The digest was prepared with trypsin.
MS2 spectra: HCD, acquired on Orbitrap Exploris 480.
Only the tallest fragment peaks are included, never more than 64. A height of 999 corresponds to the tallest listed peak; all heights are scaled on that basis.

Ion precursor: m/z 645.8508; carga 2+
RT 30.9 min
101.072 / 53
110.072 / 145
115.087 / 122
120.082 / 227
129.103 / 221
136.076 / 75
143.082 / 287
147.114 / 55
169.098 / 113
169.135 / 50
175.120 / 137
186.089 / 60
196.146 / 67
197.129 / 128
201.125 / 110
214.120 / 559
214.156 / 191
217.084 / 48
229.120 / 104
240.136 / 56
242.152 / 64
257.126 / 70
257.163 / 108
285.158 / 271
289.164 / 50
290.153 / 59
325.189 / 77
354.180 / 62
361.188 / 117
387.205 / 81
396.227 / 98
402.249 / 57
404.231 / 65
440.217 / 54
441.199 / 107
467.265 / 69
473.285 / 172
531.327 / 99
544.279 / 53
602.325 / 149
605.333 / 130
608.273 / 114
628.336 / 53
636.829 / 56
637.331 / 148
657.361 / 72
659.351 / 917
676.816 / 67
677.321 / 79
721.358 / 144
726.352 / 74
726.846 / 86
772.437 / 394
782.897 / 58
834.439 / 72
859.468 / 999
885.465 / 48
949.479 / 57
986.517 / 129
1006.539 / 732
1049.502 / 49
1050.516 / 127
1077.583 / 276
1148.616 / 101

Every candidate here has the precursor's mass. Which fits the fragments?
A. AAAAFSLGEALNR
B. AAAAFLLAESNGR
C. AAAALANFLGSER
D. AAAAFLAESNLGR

Final answer: A, AAAAFSLGEALNR. Matches (b and y ions) = 14 for A, 8 for B, 7 for C and 8 for D.

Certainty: 99%
Assigned peaks:
175.120  y1
289.164  y2
402.249  y3
473.285  y4
602.325  y5
659.351  y6
772.437  y7
859.468  y8
1006.539  y9
1077.583  y10
1148.616  y11
143.082  b2
214.120  b3
285.158  b4
115.087  a2
257.163  a4
637.331  precursor-17^2+
201.125  internal SL
290.153  internal AAF
361.188  internal AAAF
120.082  F immonium
Probable co-eluting peptide: QITDLLDAAGM(ox)K [z=2] - y1 147.114, b2 242.152, y6 608.273, y7 721.358, y8 834.439, y9 949.479, y10 1050.516